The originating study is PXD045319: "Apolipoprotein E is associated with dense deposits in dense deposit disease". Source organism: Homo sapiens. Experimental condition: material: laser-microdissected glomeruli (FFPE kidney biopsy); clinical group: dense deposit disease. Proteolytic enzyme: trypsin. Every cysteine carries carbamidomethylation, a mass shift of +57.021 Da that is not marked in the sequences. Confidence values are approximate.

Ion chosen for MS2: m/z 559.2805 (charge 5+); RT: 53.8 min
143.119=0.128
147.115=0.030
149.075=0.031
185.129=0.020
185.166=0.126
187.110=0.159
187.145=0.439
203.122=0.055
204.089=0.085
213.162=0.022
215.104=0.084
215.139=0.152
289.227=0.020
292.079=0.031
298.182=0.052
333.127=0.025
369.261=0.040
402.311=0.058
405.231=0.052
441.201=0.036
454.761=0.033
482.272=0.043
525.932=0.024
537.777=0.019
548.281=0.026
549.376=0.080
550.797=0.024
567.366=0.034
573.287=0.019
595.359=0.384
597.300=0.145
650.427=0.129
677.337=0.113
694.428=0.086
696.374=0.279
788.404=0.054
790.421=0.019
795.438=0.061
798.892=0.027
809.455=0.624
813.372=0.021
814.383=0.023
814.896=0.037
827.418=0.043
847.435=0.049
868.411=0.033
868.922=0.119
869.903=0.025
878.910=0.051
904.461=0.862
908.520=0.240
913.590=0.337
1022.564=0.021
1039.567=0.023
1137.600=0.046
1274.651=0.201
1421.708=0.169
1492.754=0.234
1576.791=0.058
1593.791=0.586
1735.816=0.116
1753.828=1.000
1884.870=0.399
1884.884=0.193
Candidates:
1. LVRPEVDVMCTAFHDNEETFLK[Methyl]K: 55%
2. LVRPEVDVMCTAFHDNEETFLKK[Methyl]: 30%
Taxon: Homo sapiens; Measured neutral mass: 2791.366 Da
Annotation (best match):
  147.115 y1
  185.166 a2
  187.110 internal VD-CO
  213.162 b2
  215.104 internal VD
  289.227 y2
  292.079 internal MC
  298.182 b5(2+)
  333.127 internal CTA
  369.261 b3
  402.311 y3
  405.231 b7(2+)
  441.201 internal PEVD
  454.761 b8(2+)
  482.272 internal VRPE
  549.376 y4
  567.366 a5
  595.359 b5
  650.427 y5
  677.337 b12-H2O(2+)
  694.428 b6
  788.404 y13-H2O(2+)
  809.455 b7
  868.411 y14-H2O(2+)
  908.520 b8
  1022.564 y8
  1039.567 b9
  1137.600 y9
  1274.651 y10
  1421.708 y11
  1492.754 y12
  1576.791 y13-NH3
  1593.791 y13
  1735.816 y14-H2O
  1753.828 y14
  1884.870 b16